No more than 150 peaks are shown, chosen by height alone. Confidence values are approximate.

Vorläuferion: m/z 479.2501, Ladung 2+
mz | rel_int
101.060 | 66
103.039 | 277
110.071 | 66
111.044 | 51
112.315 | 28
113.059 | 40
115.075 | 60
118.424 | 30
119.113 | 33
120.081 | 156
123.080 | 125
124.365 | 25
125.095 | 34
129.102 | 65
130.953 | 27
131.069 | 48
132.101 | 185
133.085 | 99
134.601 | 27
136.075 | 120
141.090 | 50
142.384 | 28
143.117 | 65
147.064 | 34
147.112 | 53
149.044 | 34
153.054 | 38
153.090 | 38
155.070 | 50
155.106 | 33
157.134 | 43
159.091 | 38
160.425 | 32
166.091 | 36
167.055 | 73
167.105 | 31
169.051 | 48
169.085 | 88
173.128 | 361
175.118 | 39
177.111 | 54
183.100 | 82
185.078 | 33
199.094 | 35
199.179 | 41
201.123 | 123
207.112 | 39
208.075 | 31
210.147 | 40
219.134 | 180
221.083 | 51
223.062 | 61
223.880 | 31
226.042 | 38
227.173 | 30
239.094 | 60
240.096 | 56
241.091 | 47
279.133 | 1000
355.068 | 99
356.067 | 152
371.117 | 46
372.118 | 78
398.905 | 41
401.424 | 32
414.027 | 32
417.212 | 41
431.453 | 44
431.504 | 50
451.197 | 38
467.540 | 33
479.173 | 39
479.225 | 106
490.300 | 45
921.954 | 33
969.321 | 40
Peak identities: none made
Hits: unknown

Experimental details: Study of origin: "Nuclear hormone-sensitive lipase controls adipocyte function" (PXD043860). The sample comes from Homo sapiens. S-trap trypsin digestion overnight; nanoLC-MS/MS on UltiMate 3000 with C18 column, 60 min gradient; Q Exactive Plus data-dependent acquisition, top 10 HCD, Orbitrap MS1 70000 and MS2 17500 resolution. Protease for the digest: trypsin. Multiply charged fragments may be listed at their singly charged m/z, since the data were charge-deconvoluted.